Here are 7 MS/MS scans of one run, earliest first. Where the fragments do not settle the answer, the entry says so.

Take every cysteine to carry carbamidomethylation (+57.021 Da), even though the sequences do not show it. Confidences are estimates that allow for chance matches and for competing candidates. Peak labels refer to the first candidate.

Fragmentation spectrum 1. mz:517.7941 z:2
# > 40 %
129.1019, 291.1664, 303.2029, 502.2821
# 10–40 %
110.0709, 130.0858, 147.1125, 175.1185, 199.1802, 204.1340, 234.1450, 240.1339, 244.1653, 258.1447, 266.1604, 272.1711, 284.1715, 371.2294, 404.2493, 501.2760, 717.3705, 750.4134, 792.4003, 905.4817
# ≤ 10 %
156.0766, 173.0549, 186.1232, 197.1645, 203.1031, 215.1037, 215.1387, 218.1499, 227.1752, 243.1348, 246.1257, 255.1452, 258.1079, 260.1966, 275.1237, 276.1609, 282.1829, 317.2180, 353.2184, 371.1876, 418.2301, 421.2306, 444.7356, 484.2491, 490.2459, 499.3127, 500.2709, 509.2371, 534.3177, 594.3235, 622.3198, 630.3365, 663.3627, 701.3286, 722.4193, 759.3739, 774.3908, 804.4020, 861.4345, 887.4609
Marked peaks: {"147.1125": "y1 +K", "284.1715": "y2 +H", "421.2306": "y3 +H", "534.3177": "y4 +L", "663.3627": "y5 +E", "792.4003": "y6 +E", "905.4817": "y7 +L", "371.2294": "b3 +KLE", "500.2709": "b4 +E", "750.4134": "b6 +LH", "129.1019": "y1-H2O", "130.0858": "y1-NH3", "266.1604": "y2-H2O", "774.3908": "y6-H2O", "444.7356": "y7-NH3++", "353.2184": "b3-H2O", "722.4193": "a6", "509.2371": "int EELH", "110.0709": "imm H", "501.2760": "b4 13C"}
Interpretation: KLEELHHK via the M+1 peak, 99%
Elemental formula: C46H76N14O13 | Intensity explained: 41% | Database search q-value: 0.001 | Species: Homo sapiens | Observed mass: 1033.574 Da (M+1 peak) | Order not shown by the fragments: none

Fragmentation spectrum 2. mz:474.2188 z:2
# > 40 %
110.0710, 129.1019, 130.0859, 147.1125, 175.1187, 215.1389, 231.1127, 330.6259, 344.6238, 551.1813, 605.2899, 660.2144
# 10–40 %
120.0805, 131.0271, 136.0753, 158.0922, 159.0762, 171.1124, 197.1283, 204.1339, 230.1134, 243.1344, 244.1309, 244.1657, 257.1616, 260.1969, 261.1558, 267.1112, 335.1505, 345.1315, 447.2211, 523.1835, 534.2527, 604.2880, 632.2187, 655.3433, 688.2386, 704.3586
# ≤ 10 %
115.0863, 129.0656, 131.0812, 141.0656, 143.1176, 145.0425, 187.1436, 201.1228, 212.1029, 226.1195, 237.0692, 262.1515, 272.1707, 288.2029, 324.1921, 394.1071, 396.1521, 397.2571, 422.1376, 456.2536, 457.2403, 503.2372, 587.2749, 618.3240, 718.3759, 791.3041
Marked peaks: {"147.1125": "y1 +K", "260.1969": "y2 +L", "397.2571": "y3 +H", "422.1376": "b3 +M[+15.9949]YE[-18.0106]", "551.1813": "b4 +E", "688.2386": "b5 +H", "344.6238": "b5++", "129.1019": "y1-H2O", "130.0859": "y1-NH3", "523.1835": "a4", "110.0710": "imm H", "136.0753": "imm Y"}
Interpretation: M[+15.9949]YE[-18.0106]EHLK, 45%; or M[+15.9949]YEE[-18.0106]HLK, 20%; or other, 35%
The fragments leave the site open.
Observed mass: 946.423 Da

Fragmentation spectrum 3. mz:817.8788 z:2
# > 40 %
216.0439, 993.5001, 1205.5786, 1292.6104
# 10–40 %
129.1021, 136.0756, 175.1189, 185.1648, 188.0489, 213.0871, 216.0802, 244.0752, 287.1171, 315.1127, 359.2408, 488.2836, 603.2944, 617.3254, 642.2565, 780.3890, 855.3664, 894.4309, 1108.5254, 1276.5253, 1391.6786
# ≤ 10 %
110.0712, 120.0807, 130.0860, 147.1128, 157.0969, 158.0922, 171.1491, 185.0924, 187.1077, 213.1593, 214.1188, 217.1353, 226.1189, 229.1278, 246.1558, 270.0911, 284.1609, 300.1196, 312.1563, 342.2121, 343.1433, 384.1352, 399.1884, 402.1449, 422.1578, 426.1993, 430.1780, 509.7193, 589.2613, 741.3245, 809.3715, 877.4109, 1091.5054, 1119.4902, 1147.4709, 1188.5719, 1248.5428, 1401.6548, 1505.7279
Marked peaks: none
Interpretation: unassigned
Observed mass: 1633.743 Da

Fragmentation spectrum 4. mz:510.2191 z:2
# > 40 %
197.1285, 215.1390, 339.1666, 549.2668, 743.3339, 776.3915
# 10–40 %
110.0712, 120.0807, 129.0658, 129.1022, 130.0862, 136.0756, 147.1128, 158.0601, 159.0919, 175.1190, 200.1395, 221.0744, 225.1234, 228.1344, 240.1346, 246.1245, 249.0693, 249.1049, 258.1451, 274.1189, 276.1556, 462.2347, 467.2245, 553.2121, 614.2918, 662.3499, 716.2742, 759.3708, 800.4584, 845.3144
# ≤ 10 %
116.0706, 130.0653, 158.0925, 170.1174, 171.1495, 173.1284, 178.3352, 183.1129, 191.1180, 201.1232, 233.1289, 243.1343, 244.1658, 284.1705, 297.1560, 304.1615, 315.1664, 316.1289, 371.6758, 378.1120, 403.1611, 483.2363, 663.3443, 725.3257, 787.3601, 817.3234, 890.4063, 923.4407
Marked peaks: none
Interpretation: none found
Observed mass: 1018.424 Da

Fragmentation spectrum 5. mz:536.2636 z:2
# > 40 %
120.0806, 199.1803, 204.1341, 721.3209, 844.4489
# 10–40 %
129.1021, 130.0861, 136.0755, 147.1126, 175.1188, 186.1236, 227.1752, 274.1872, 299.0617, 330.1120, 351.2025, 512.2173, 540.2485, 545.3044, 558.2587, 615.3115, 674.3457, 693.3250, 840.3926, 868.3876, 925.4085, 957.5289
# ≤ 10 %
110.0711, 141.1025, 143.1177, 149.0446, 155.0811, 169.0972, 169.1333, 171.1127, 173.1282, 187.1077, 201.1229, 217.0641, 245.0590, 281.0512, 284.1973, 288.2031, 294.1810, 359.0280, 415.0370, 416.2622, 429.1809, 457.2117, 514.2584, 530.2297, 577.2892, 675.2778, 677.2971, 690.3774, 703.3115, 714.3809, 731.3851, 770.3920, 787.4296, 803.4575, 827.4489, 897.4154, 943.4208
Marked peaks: {"147.1126": "y1 +K", "204.1341": "y2 +G", "351.2025": "y3 +F", "615.3115": "y5 +TY", "714.3809": "y6 +V", "245.0590": "b2 +M[+15.9949]D[-18.0106]", "457.2117": "b4 +LV", "558.2587": "b5 +T", "721.3209": "b6 +Y", "868.3876": "b7 +F", "925.4085": "b8 +G", "129.1021": "y1-H2O", "130.0861": "y1-NH3", "186.1236": "y2-H2O", "187.1077": "y2-NH3", "540.2485": "b5-H2O", "703.3115": "b6-H2O", "217.0641": "a2", "693.3250": "a6", "840.3926": "a7", "897.4154": "a8", "173.1282": "int VT-CO", "201.1229": "int VT", "120.0806": "imm F", "136.0755": "imm Y"}
Interpretation: M[+15.9949]D[-18.0106]LVTYFGK, 90%
Elemental formula: C50H74N10O14S | Intensity explained: 51% | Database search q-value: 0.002 | Species: Homo sapiens | Observed mass: 1070.513 Da | Order not shown by the fragments: M1-D2

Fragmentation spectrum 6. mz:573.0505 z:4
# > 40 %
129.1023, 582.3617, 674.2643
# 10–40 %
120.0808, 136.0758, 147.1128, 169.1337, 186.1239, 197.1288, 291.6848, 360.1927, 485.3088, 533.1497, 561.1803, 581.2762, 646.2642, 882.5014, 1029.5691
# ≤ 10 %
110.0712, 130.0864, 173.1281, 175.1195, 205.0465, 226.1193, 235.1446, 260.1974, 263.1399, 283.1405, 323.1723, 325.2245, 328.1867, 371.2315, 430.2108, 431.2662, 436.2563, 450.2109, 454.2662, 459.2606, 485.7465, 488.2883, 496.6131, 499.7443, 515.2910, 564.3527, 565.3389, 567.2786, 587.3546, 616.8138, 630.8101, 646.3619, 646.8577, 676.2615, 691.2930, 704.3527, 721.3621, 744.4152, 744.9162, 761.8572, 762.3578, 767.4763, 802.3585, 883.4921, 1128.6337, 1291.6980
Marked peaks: {"147.1128": "y1 +K", "260.1974": "y2 +L", "485.3088": "y4 +PQ", "582.3617": "y5 +P", "291.6848": "y5++", "767.4763": "y7 +GK", "882.5014": "y8 +D", "1029.5691": "y9 +F", "515.2910": "y9++", "1128.6337": "y10 +V", "1291.6980": "y11 +Y", "646.3619": "y11++", "744.4152": "y13++ +PV", "496.6131": "y13+++", "561.1803": "b5", "674.2643": "b6 +I", "802.3585": "b7 +K", "450.2109": "b8++ +P", "499.7443": "b9++ +V", "581.2762": "b10++ +Y", "630.8101": "b11++ +V", "761.8572": "b13++ +FD", "129.1023": "y1-H2O", "130.0864": "y1-NH3", "371.2315": "y3-NH3", "565.3389": "y5-NH3", "169.1337": "int PV-CO", "186.1239": "int GK", "197.1288": "int PV", "226.1193": "int PQ", "235.1446": "int VY-CO", "263.1399": "int VY", "323.1723": "int PPQ", "325.2245": "int KPV", "360.1927": "int PVY", "436.2563": "int PPQL", "459.2606": "int PVYV", "488.2883": "int KPVY", "120.0808": "imm F", "136.0758": "imm Y", "646.8577": "y11++ 13C", "744.9162": "y13++ 13C", "762.3578": "b13++ 13C"}
Interpretation: M[+15.9949]ME[-18.0106]NGIKPVYVFDGKPPQLK, 65%; or MM[+15.9949]E[-18.0106]NGIKPVYVFDGKPPQLK, 20%; or other, 15%
The fragments leave the site open.
Species: Homo sapiens | Observed mass: 2288.173 Da

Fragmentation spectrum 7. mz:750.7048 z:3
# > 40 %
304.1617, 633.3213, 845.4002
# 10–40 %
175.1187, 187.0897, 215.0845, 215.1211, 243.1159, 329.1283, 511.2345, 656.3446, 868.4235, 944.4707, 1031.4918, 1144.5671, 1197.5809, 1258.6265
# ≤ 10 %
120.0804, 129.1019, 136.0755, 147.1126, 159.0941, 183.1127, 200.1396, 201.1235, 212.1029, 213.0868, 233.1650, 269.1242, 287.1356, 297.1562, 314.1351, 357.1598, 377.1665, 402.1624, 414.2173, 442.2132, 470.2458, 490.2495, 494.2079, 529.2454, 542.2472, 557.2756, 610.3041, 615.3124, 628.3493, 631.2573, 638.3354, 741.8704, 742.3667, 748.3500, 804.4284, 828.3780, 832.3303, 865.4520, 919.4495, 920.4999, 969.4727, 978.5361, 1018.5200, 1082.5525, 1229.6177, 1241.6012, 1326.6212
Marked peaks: {"147.1126": "y1 +K", "865.4520": "y8", "978.5361": "y9 +I", "631.2573": "b5", "832.3303": "b7 +SN", "129.1019": "y1-H2O", "159.0941": "imm W"}
Interpretation: M[+15.9949]WDLS[-18.0106]SNQAIQIAQHDAPVK, 15%; or M[+15.9949]WD[-18.0106]LSSNQAIQIAQHDAPVK, 10%; or M[+15.9949]WDLSS[-18.0106]NQAIQIAQHDAPVK, 10%; or other, 65%
The fragments leave the site open.
Observed mass: 2249.093 Da

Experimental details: Species of origin: Homo sapiens. Sample conditions: strain: HEK293T; material: cells; genotype: overexpression of Flag-tagged Amuc_2172; treatment: bait: Flag-Amuc_2172; extract: anti-Flag immunoprecipitation. enzyme=trypsin. Peptides were fragmented with HCD and the spectra were recorded on Orbitrap Fusion Lumos.